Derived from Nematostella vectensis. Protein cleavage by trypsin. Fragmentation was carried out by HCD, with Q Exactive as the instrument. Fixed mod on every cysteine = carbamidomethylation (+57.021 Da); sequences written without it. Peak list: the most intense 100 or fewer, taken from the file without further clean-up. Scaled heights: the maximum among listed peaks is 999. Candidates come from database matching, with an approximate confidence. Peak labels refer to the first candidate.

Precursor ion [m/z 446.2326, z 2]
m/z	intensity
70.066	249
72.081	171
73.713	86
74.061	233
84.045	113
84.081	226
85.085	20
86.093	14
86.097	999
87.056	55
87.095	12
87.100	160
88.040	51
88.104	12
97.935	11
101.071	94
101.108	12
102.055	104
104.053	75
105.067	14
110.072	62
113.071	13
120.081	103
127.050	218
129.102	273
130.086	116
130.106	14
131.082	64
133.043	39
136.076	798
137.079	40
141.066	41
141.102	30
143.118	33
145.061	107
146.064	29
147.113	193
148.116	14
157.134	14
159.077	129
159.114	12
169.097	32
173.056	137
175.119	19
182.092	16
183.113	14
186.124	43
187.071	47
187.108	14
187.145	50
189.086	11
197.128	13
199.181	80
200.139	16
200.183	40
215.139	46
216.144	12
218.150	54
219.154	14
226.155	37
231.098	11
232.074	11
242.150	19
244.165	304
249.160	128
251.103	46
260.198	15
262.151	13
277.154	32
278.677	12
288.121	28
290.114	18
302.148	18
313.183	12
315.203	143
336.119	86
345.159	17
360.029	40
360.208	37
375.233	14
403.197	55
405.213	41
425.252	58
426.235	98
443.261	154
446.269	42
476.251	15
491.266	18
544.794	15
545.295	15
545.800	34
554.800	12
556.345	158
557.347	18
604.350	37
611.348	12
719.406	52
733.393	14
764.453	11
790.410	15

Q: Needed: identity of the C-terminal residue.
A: Lysine (K)

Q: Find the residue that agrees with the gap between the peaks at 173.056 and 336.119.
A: The spacing comes out at 163.063. That corresponds to tyrosine (Y), residue mass 163.063.

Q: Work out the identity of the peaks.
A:
147.11 y1
244.17 y2
315.20 y3
443.26 y4
556.35 y5
278.68 y5 2+
719.41 y6
360.21 y6 2+
173.06 b2
336.12 b3
129.10 y1-H2O
130.09 y1-NH3
226.16 y2-H2O
425.25 y4-H2O
426.24 y4-NH3
145.06 a2
141.10 internal AP-CO
169.10 internal AP
242.15 internal IQ
249.16 internal YI-CO
277.15 internal YI
405.21 internal YIQ
476.25 internal YIQA
70.07 P immonium
84.05 Q-NH3 immonium
84.08 K-NH3 immonium
86.10 L/I immonium
88.04 D immonium
101.07 Q immonium
101.11 K immonium
136.08 Y immonium
85.09 K-NH3 immonium isotope
87.10 L/I immonium isotope
88.10 L/I immonium 2nd isotope
130.11 y1-H2O isotope
137.08 Y immonium isotope
146.06 a2 isotope
148.12 y1 isotope
557.35 y5 isotope

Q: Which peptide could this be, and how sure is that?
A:
1. GDYIQAPK [0.99]